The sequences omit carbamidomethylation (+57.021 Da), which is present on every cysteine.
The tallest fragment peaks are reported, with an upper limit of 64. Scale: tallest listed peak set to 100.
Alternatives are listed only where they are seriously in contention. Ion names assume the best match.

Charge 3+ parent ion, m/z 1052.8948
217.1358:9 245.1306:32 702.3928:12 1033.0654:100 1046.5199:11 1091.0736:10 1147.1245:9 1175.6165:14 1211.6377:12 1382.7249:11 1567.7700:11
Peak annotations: 702.3928 = y5 | 1046.5199 = y9 | 1033.0654 = y19^2 | 1147.1245 = y21^2 | 1175.6165 = y22^2 | 245.1306 = b2 | 217.1358 = a2
Hits: {"LMVYTGAAGIDPATVLPLVIDAGTN(deam)REELR": "tentative, 55%"}

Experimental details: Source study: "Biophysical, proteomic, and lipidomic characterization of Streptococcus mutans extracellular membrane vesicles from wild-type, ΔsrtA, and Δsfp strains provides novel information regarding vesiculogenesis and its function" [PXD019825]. The sample is from Streptococcus mutans serotype C. Recorded for this sample: material: cytoplasmic membrane; medium: Terleckyj defined medium; genotype: srtA deletion. Cleavage enzyme: trypsin. These spectra were measured on Q Exactive HF.